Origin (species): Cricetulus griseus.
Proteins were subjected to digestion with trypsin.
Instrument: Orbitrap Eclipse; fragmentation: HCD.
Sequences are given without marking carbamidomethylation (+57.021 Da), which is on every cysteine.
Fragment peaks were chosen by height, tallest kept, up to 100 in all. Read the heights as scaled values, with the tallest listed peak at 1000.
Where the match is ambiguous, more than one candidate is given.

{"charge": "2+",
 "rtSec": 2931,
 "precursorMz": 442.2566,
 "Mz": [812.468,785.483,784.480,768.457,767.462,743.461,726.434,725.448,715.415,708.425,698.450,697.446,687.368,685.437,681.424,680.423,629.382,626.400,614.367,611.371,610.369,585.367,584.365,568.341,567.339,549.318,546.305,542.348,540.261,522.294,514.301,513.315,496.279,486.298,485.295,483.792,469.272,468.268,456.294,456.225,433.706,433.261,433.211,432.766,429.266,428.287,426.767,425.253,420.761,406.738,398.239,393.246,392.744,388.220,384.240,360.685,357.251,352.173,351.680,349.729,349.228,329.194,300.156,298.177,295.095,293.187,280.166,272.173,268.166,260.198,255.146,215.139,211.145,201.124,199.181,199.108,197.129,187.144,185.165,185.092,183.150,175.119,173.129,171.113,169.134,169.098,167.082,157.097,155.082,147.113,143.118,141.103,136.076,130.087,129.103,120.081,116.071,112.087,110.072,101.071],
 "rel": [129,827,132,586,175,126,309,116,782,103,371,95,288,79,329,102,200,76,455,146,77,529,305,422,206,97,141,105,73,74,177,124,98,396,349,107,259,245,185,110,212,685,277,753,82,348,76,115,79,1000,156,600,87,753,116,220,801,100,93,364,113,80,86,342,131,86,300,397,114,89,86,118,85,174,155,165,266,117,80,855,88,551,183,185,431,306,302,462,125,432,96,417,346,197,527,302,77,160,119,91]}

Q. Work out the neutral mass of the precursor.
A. Take the m/z, subtract 1.00728, multiply what remains by 2, and you get 882.499 Da.

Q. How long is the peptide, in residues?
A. 8 residues long.

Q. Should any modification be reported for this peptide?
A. The answer is no.

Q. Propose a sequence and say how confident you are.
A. APTWAPLK [high, 99%]

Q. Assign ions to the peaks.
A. 129.103 y1-18, 130.087 y1-17, 141.103 a2, 147.113 y1, 169.098 b2, 260.198 y2, 357.251 y3, 406.738 y7^2, 428.287 y4, 456.225 b4, 614.367 y5, 715.415 y6, 812.468 y7
Likely also present: PSIVGRPR/2 at m/z 441.27, with 175.119 y1, 185.092 b2, 272.173 y2, 298.177 b3, 485.295 y4, 584.365 y5, 610.369 b6, 697.446 y6, 784.480 y7